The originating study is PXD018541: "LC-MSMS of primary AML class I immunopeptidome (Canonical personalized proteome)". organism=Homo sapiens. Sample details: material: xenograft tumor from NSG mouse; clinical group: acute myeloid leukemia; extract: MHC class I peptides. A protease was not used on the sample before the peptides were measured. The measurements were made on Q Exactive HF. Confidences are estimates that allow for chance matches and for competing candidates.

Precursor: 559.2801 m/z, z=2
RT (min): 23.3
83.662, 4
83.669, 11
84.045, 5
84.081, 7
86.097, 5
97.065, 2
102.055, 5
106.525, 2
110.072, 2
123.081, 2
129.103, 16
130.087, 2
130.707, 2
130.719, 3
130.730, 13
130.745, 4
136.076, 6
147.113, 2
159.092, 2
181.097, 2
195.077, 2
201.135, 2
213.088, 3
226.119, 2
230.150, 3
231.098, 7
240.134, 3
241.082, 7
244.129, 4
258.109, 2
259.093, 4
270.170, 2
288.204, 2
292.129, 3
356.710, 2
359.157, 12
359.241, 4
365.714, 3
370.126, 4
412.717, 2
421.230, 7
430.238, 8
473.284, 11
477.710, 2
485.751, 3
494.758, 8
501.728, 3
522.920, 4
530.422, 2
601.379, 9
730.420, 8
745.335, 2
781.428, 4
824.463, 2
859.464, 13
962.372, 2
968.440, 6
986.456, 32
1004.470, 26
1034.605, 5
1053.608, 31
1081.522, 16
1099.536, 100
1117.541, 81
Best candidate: EEEEKNARL - 99%
Modifications: none
Chemical formula: C45H76N14O19
Error: +4.1 ppm
Explained intensity: 29%
Observed mass: 1116.546 Da
Stretches of unproven order: none
Ions assigned: 986.456 (b8), 859.464 (y7), 473.284 (y4), 601.379 (y5), 730.420 (y6), 430.238 (y7^2+), 494.758 (y8^2+), 421.230 (y7-H2O^2+), 231.098 (a2), 241.082 (b2-H2O), 84.081 (immonium K-NH3), 968.440 (b8-H2O), 86.097 (immonium L/I), 102.055 (a1), 84.045 (immonium E-H2O), 370.126 (b3-H2O), 259.093 (b2), 359.241 (y3), 365.714 (y6^2+), 485.751 (y8-H2O^2+), 356.710 (y6-H2O^2+), 288.204 (y2)